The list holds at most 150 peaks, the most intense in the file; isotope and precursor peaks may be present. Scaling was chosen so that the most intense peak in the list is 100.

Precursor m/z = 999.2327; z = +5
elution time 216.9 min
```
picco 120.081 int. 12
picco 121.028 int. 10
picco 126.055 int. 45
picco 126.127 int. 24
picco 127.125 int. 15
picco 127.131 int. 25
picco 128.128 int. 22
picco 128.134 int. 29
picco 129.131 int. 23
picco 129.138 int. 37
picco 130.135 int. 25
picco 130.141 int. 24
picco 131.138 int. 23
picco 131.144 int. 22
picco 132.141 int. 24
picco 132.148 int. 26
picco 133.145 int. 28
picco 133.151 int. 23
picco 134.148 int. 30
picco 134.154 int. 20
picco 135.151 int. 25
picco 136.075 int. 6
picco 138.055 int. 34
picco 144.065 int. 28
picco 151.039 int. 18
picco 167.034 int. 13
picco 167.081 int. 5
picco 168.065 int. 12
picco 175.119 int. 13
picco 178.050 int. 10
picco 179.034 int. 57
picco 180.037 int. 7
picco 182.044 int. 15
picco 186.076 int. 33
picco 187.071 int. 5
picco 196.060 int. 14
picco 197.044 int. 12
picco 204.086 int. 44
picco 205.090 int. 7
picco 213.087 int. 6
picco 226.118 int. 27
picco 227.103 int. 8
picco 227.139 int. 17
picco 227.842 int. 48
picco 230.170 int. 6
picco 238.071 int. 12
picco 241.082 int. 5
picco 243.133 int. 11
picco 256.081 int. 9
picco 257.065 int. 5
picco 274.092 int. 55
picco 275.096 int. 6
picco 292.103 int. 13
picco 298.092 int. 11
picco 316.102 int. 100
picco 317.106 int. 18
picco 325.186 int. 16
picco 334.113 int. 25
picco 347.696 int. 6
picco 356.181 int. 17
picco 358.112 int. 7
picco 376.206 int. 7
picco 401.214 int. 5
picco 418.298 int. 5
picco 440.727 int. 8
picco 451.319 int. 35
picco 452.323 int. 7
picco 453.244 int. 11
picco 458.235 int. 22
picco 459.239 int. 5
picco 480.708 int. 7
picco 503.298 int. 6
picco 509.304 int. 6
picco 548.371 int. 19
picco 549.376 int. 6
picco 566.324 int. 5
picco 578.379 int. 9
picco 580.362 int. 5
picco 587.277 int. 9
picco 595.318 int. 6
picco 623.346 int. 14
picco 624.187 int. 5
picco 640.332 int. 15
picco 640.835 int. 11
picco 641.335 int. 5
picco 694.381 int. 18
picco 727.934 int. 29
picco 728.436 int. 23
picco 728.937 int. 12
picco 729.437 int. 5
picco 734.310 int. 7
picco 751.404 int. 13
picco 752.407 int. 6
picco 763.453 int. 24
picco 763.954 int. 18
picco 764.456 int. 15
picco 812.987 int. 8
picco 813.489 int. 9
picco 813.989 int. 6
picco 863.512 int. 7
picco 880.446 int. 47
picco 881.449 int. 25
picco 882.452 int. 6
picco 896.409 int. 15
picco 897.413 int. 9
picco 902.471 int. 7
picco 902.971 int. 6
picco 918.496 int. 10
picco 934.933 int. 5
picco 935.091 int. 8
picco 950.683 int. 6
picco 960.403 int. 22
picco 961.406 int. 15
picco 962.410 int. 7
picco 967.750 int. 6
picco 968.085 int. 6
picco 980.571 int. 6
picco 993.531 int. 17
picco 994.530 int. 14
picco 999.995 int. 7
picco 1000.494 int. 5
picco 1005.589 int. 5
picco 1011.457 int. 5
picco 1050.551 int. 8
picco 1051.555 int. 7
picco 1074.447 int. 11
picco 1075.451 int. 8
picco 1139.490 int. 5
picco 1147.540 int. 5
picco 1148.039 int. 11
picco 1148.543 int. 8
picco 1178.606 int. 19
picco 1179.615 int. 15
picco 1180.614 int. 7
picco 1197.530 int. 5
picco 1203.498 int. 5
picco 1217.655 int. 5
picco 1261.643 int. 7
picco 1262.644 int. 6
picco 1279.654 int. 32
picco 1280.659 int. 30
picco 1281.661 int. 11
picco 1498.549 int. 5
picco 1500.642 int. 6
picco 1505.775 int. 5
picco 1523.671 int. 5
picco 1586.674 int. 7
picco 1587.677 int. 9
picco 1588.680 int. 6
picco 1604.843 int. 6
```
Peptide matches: {"[TMTpro]-MDISEILES[Phospho]S[Phospho]S[Phospho]S[Phospho]DDEDGPAEENDEEK[TMTpro]EK[TMTpro]EAK[TMTpro]": "low"}
Precursor neutral mass: 4991.127 Da
Assigned peaks: b(5) = 880.446; reporter = 129.138; y(1) = 451.319; reporter = 134.148; reporter = 128.134; reporter = 133.145; reporter = 132.148; reporter = 135.151; reporter = 130.135; b(5) 13C = 881.449; reporter = 127.131; reporter = 130.141; reporter = 126.127; reporter = 132.141; reporter = 131.138; reporter = 129.131; reporter = 133.151; reporter = 131.144; reporter = 128.128; reporter = 134.154; b(6) = 993.531; reporter = 127.125; b(6) 13C = 994.530; b(4) = 751.404; y(1) 13C = 452.323; b(5) 13C2 = 882.452; b(4) 13C = 752.407; b(8)-H2O = 1217.655

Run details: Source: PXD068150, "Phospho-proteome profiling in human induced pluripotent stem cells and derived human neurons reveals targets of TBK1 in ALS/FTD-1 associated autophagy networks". The sample under study is from Homo sapiens. Recorded for this sample: method: TMTpro 18-plex, Orbitrap HCD MS2. The protease used was trypsin. The fragmentation method was HCD.